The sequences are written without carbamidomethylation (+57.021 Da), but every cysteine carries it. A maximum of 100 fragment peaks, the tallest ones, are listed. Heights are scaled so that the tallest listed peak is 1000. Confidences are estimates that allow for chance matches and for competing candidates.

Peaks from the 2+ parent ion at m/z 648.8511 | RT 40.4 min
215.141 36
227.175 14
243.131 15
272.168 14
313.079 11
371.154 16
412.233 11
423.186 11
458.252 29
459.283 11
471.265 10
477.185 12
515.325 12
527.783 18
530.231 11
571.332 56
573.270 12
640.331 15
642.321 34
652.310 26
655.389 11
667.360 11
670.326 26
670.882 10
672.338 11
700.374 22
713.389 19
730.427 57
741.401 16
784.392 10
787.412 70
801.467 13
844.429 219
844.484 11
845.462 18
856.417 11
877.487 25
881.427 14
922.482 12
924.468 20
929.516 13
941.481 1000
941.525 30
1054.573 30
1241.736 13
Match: ELIPGSELWPR [99%]
Molecular formula: C60H93N15O17; Bond coverage: 8 of 10; Source protein: Phosphoribosylformylglycinamidine synthase (purL, Q8XA46); Position in protein: 1146-1156; Taxon: Escherichia coli; Neutral mass: 1295.688 Da
Fragment ions:
* 215.141 = a2
* 227.175 = internal-LI
* 243.131 = b2
* 272.168 = y2
* 371.154 = internal-PGSE
* 458.252 = y3
* 527.783 = y9^2
* 571.332 = y4
* 640.331 = parent-NH3^2
* 700.374 = y5
* 787.412 = y6
* 844.429 = y7
* 924.468 = y8-NH3
* 941.481 = y8
* 1054.573 = y9

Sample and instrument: The study's record names Saccharomyces cerevisiae and Escherichia coli str. K-12 substr. W3110. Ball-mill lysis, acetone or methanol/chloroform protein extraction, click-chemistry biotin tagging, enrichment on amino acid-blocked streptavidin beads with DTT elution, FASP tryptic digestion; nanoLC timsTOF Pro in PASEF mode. Sample conditions: extract: newly synthesised protein eluate (amino acid-blocked streptavidin beads). Protein cleavage by trypsin. Mass spectrometer used: Bruker Daltonics timsTOF series.